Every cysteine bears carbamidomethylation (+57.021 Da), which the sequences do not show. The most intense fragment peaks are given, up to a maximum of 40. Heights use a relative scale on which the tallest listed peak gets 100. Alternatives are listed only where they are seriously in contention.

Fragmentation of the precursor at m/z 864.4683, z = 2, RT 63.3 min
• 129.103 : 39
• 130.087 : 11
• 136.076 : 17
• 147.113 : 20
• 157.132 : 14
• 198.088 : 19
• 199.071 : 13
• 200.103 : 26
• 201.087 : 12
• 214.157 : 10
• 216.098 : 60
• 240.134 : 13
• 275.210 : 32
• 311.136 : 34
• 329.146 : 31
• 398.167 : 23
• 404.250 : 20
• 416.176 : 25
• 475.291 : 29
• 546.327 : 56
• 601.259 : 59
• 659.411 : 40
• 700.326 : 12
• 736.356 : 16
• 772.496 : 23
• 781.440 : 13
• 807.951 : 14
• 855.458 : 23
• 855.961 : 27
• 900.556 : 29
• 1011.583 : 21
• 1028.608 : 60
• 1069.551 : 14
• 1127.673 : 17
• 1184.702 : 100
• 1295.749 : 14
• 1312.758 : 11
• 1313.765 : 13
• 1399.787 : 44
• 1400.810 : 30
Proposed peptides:
1. [Acetyl]-ASQSQGVQQLLAAEKK [0.99]
Modifications: acetylation on the N-terminus
Elemental formula: C73H126N22O26
Monoisotopic mass: 1726.9214 Da
Precursor error: +0.4 ppm
Intensity explained: 85%
Cleavages seen: 15 of 15
Order not fixed by the main ion series: none
Fragment matches: y1-H2O+ at 129.103; y1-NH3+ at 130.087; y1+ at 147.113; internal SQ-H2O at 198.088; b2+ at 201.087; internal SQ at 216.098; y2+ at 275.210; b3-H2O+ at 311.136; b3+ at 329.146; b4-H2O+ at 398.167; y3+ at 404.250; b4+ at 416.176; y4+ at 475.291; y5+ at 546.327; b6+ at 601.259; y6+ at 659.411; b7+ at 700.326; y7+ at 772.496; y15++ at 807.951; p-H2O++ at 855.458; p-NH3++ at 855.961; y8+ at 900.556; y9-NH3+ at 1011.583; y9+ at 1028.608; y10+ at 1127.673; y11+ at 1184.702; y12-NH3+ at 1295.749; y12+ at 1312.758; y12+ iso1 at 1313.765; y13+ at 1399.787

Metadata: Protein cleavage by trypsin. Analysis was carried out on Q Exactive HF.